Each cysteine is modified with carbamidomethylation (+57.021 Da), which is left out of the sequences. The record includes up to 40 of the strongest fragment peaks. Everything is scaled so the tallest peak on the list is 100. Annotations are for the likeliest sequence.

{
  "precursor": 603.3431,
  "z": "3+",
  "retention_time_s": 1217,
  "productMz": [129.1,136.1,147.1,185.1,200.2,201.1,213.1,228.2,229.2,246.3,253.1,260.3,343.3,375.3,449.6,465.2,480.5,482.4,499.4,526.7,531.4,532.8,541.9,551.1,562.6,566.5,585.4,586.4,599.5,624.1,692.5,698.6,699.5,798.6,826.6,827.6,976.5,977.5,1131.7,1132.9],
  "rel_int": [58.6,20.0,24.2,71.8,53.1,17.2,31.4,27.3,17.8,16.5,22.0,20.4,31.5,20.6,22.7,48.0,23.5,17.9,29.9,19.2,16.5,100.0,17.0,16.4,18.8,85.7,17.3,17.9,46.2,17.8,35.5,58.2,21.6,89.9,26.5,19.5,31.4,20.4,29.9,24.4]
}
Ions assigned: 185.1 -> a(2), 213.1 -> b(2), 482.4 -> y(8)++, 532.8 -> y(14)+++, 566.5 -> y(10)++, 599.5 -> y(5), 624.1 -> y(11)++, 692.5 -> y(12)++, 698.6 -> y(6), 699.5 -> y(6) iso1, 798.6 -> y(14)++, 826.6 -> y(7), 1131.7 -> y(10), 1132.9 -> y(10) iso1
Best candidate: LVPDHDPAHKVTIIPR
Confidence: 99%
Modifications: none
Theoretical neutral mass: 1807.0105 Da
Precursor error: -1.6 ppm
Explained intensity: 50%
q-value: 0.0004
Protein match: ATP-dependent zinc metalloprotease FtsH (ftsH, P57462)
Measured neutral mass: 1807.007 Da
Order not shown by the fragments: L1-V2, P3-D4, P7-A8, T12-R16

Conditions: This one is from Buchnera aphidicola str. APS (Acyrthosiphon pisum). Sample conditions: strain: APS (symbiont of Acyrthosiphon pisum); material: Buchnera cells isolated from pea aphids; host: Acyrthosiphon pisum line LSR1, 4th instar. Peptides were produced with trypsin as the protease. Tandem mass spectra were obtained on Orbitrap Fusion. The fragment scans are low resolution (about ±0.5 m/z).